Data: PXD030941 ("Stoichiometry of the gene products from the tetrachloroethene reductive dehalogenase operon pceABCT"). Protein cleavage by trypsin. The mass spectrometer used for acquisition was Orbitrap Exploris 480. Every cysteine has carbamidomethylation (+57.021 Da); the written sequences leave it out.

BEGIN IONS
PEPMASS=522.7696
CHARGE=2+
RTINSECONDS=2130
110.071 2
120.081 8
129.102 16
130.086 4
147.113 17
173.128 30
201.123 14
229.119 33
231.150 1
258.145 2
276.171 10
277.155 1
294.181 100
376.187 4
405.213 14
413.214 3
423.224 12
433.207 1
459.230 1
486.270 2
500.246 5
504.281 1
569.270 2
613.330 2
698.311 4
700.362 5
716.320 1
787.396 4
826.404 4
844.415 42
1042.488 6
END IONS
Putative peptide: SIGSSLSHEK
Conf.: firm, 99%
Modified residues: none
Calculated monoisotopic mass: 1043.5247 Da
Precursor mass error: -0.1 ppm
Measured neutral mass: 1043.525 Da
Stretches of unproven order: S1-I2, H8-E9
Peak assignments: 147.113 (y_1); 413.214 (y_3); 500.246 (y_4); 613.330 (y_5); 700.362 (y_6); 787.396 (y_7); 844.415 (y_8); 201.123 (b_2); 258.145 (b_3); 129.102 (y_1-H2O); 130.086 (y_1-NH3); 826.404 (y_8-H2O); 376.187 (b_8-H2O++); 173.128 (a_2); 110.071 (Imm-H)